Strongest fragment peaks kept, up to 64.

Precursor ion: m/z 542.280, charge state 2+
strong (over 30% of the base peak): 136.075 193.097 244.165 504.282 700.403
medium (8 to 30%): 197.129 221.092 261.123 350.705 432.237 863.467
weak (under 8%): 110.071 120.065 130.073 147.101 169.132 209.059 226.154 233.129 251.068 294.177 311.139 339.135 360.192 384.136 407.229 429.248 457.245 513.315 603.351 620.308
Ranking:
1. GYYPVPYPK | secure, 99%
Elemental formula: C55H74N10O13; Share of listed intensity explained: 92%; Backbone bonds with an ion: 6 of 8; From protein: Sushi domain-containing protein (HPBE_LOCUS1025, A0A183F4D2); Position in protein: 100-108; Residues the ladder does not order: G1-Y2, P8-K9
Ion assignments: imm(Y) (136.075); int. PV-CO (169.132); a2 (193.097); int. PV (197.129); b2 (221.092); y2-H2O (226.154); int. YP-CO (233.129); y2 (244.165); int. YP (261.123); y6 2+ (350.705); int. YPV (360.192); y3 (407.229); y7 2+ (432.237); int. YPVP (457.245); y4 (504.282); y5 (603.351); y6 (700.403); y7 (863.467)

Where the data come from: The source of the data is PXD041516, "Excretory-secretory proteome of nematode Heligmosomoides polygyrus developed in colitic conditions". Derived from Heligmosomoides polygyrus bakeri. The study compares the excretory-secretory proteins of Heligmosomoides polygyrus bakeri fourth-stage larvae, males and females, that developed in mice with dextran sulphate sodium-induced colitis or in untreated control mice. Larvae were collected six days after infection, cultured by sex, and their secreted proteins identified by LC-MS/MS. The proteins underwent trypsin digestion. Spectrometer: LTQ Orbitrap Elite.